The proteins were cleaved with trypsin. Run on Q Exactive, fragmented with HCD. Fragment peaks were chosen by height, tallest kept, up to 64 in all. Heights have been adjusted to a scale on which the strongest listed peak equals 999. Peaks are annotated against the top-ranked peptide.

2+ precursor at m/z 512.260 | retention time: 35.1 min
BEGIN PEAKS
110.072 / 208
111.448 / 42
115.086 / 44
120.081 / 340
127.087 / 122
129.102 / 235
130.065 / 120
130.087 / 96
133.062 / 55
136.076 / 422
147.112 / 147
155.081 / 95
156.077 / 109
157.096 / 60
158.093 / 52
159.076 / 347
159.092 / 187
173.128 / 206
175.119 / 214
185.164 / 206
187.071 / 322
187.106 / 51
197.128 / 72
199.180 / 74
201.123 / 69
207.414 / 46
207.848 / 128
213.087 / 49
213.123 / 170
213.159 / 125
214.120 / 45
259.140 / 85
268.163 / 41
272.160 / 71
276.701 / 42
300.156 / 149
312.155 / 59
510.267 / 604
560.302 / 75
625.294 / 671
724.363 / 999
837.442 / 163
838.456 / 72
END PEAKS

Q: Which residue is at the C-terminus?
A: Residue: arginine (R).

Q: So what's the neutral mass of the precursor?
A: 1022.505 Da, from (m/z − 1.00728) × 2.

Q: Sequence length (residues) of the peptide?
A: Number of residues: 9.

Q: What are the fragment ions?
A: y6 = 724.363, y5 = 625.294, y4 = 510.267, a2 = 159.076, F immonium = 120.081, b2 = 187.071, y1 = 175.119, internal IV-CO = 185.164, y7 = 837.442, b3 = 300.156, internal IV = 213.159, y2-NH3 = 259.140, a3 = 272.160, y1-NH3 = 158.093

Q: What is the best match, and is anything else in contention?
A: DAIVDSFTR
Match probability: 98%

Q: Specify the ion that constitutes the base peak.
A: The peak at m/z 724.363 is the ion y6, which here means the last 6 residues (VDSFTR), charge 1+.

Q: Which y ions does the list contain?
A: y1, y4, y5, y6 and y7.